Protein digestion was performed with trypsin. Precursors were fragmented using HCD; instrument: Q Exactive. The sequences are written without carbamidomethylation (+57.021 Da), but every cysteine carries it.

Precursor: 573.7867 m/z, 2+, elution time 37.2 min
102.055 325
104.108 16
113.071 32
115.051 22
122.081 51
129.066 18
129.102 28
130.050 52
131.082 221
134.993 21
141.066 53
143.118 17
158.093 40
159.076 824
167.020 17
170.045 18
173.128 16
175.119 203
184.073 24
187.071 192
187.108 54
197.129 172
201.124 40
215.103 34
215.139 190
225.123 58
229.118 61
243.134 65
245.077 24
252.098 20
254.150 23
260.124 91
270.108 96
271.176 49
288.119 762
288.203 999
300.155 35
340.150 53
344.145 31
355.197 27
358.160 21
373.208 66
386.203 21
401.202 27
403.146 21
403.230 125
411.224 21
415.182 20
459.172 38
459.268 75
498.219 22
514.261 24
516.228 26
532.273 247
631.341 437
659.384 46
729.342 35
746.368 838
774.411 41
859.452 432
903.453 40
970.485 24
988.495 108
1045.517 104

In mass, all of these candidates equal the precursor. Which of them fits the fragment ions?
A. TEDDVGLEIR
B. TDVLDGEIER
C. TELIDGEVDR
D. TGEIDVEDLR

TGEIDVEDLR, listed as D.

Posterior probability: 0.99
Peaks accounted for:
102.055  E immonium
131.082  a2
141.066  b2-H2O
158.093  y1-NH3
159.076  b2
175.119  y1
187.071  internal GE
187.108  internal DV-CO
201.124  internal ID-CO
215.103  internal DV
215.139  internal EI-CO
225.123  internal EI-H2O
229.118  internal ID
243.134  internal EI
245.077  internal ED
260.124  a3
270.108  b3-H2O
271.176  y2-NH3
288.119  b3
288.203  y2
300.155  internal GEI
340.150  internal EID-H2O
344.145  internal DVE
358.160  internal EID
373.208  a4
386.203  y3-NH3
401.202  b4
403.230  y3
415.182  internal GEID
459.172  internal DVED
498.219  b5-H2O
514.261  y4-H2O
516.228  b5
532.273  y4
631.341  y5
729.342  y6-NH3
746.368  y6
859.452  y7
970.485  y8-H2O
988.495  y8
1045.517  y9